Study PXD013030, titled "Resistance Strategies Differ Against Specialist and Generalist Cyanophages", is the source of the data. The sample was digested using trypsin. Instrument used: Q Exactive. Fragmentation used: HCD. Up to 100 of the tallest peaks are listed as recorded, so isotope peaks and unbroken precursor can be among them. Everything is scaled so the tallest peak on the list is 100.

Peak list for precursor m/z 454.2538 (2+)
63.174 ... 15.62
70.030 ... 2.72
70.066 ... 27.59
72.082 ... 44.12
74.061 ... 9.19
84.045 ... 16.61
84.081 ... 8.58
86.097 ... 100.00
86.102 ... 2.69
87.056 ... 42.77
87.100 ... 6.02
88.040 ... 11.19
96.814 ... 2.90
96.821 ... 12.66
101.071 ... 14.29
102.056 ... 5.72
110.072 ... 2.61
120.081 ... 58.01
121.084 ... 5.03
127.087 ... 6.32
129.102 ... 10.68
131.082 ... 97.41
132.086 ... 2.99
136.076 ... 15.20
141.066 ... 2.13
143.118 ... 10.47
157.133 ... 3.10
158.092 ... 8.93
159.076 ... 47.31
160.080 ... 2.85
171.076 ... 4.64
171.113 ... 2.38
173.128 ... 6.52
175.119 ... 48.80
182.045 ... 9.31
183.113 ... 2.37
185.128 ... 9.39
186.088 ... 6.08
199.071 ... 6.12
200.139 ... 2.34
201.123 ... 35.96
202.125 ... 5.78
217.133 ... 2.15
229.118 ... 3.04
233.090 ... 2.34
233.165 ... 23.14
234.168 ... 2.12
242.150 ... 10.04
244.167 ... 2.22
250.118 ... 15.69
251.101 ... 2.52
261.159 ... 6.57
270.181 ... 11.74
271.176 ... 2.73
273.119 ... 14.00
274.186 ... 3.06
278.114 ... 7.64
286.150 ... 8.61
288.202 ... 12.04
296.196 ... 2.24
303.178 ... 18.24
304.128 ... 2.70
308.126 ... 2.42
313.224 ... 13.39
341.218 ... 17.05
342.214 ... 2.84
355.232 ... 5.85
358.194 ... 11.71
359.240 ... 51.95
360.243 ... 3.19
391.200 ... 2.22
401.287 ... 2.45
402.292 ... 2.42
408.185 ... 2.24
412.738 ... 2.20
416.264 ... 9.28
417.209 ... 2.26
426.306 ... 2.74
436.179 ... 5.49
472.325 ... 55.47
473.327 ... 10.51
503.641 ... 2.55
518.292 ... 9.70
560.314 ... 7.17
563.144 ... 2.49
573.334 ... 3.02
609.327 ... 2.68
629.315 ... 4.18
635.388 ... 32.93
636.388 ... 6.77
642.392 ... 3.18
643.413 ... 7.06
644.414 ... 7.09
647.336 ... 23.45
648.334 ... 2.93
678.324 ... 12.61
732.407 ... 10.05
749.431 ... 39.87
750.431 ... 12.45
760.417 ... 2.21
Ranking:
  SANYLALR (confidence 99%)
Calculated monoisotopic mass: 906.4923 Da; Intensity explained: 53%; Backbone bonds with an ion: 6 of 7; Neutral mass: 906.493 Da
Explained peaks:
imm(L/I) 86.097
imm(N) 87.056
imm(L/I) M+1 87.100
a2 131.082
a2 M+1 132.086
imm(Y) 136.076
b2-H2O 141.066
internal-LA-CO 157.133
y1-NH3 158.092
b2 159.076
b2 M+1 160.080
y1 175.119
internal-LA 185.128
internal-AN 186.088
internal-NY-CO 250.118
y2-NH3 271.176
b3 273.119
internal-NY 278.114
y2 288.202
y3-NH3 342.214
y3 359.240
y3 M+1 360.243
internal-NYL 391.200
a4 408.185
b4 436.179
y4 472.325
y4 M+1 473.327
y5 635.388
y5 M+1 636.388
y6-NH3 732.407
y6 749.431
y6 M+1 750.431